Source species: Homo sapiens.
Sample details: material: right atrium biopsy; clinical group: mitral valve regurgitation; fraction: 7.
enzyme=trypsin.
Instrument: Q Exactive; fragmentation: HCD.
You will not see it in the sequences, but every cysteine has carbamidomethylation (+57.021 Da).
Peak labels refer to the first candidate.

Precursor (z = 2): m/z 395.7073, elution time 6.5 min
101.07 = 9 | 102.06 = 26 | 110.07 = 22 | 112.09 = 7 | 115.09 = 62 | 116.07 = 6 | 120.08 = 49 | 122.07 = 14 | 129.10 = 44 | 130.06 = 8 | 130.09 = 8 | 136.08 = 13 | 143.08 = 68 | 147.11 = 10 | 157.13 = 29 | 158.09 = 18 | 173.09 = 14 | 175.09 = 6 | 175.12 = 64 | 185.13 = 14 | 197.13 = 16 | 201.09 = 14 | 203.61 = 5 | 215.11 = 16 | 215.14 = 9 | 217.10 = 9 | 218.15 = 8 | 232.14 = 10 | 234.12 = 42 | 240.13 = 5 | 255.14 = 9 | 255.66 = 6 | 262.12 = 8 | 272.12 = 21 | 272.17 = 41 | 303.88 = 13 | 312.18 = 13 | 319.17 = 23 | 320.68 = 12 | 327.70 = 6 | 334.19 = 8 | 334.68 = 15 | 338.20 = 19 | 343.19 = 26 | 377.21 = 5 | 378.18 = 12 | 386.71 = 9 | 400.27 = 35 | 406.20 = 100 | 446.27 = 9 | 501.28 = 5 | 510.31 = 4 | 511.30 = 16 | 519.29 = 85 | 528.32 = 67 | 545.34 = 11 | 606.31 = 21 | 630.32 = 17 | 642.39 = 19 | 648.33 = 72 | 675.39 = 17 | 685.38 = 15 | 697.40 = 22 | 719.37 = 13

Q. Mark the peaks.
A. {"406.20": "y4", "519.29": "y5", "648.33": "y6", "143.08": "b2", "175.12": "y1", "115.09": "a2", "102.06": "Imm-E", "319.17": "y3", "272.12": "b3", "158.09": "y1-NH3", "630.32": "y6-H2O", "215.11": "y2-NH3", "173.09": "internal AE-CO", "201.09": "internal AE", "719.37": "y7", "232.14": "y2", "112.09": "Imm-R-NH3", "501.28": "y5-H2O", "203.61": "y4++"}

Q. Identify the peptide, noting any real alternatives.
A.
1) AAELSSGR (prob. 99%)

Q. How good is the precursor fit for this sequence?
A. m/z (calc) = 395.7063; error = +2.5 ppm.

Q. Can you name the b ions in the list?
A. b2 and b3.

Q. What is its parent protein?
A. S phase cyclin A-associated protein in the endoplasmic reticulum (SCAPER, Q9BY12), residues 768 to 775.